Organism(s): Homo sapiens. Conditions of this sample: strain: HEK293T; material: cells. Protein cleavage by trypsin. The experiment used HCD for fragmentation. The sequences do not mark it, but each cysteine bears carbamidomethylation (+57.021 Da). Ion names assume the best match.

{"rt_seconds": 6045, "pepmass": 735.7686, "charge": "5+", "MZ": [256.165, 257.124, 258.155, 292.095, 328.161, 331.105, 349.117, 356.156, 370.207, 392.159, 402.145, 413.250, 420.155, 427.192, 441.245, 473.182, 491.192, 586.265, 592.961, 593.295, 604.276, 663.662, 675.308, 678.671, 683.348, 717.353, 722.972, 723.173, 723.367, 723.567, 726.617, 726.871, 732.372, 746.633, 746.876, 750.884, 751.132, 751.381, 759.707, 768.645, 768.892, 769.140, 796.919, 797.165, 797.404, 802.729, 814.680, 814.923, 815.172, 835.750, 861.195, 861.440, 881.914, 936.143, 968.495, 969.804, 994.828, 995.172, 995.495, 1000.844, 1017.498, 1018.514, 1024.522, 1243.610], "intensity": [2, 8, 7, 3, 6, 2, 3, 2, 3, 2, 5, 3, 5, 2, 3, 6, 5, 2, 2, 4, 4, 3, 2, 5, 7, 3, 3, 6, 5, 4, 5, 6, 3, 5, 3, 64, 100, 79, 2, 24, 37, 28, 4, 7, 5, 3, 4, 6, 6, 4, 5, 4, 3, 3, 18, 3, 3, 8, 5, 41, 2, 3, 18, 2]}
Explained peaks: internal AAI = 256.165; internal GGAA = 257.124; y4++ = 258.155; b3 = 292.095; b4-H2O = 331.105; b4 = 349.117; b5-CH4SO = 356.156; a5 = 392.159; b5-H2O = 402.145; b5 = 420.155; b6-CH4SO = 427.192; b6-H2O = 473.182; b6 = 491.192; b7-H2O = 586.265; y14+++ = 592.961; y14+++ M+1 = 593.295; b7 = 604.276; b8 = 675.308; y16+++ = 678.671; prec-CH4SO^5 = 722.972; prec-CH4SO^5 M+1 = 723.173; prec-CH4SO^5 M+2 = 723.367; prec-CH4SO^5 M+3 = 723.567; prec-NH3^5 = 732.372; y18+++ = 759.707; y19+++ = 802.729; y20+++ = 835.750; y23+++ = 936.143; y24+++ = 968.495; y25+++ = 1000.844; y16++ = 1017.498; y26+++ = 1024.522
Peptide call: SM(+15.99)GGAAIAPPTSLVEKDKELPRDFPYEEDSRPR - probable, 90%
PTMs: oxidation on M2 | Formula: C159H252N44O54S | Calculated mass: 3673.8046 Da | Precursor mass error: +0.5 ppm | Cleavages seen: 14 of 32 | Order not fixed by the main ion series: S1-G3, T11-L13, K16-D17, K18-E19, L20-D29, S30-R33